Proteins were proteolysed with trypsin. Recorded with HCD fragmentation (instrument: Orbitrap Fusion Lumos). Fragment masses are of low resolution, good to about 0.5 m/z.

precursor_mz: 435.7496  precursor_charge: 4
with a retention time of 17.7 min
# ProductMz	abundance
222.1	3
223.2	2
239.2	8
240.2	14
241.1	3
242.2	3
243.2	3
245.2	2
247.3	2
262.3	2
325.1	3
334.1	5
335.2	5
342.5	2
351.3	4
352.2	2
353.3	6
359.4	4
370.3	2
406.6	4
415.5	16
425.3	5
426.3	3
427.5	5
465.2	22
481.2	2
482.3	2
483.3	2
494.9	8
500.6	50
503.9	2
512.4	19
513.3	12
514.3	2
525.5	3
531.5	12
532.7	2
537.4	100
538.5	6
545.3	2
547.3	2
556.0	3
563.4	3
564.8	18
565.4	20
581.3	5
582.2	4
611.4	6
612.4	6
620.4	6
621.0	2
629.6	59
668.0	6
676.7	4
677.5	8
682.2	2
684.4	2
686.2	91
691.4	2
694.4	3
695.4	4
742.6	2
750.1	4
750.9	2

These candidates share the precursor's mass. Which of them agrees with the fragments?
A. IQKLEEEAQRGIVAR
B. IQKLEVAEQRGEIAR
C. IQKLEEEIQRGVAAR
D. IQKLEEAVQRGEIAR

The answer is D.

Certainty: secure
Annotation: 370.3 [b3], 415.5 [y7²⁺], 465.2 [y8²⁺ or b4-H2O], 483.3 [b4], 500.6 [y9²⁺ or y13³⁺], 545.3 [y5], 564.8 [y10²⁺], 612.4 [b5], 629.6 [y11²⁺], 686.2 [y12²⁺]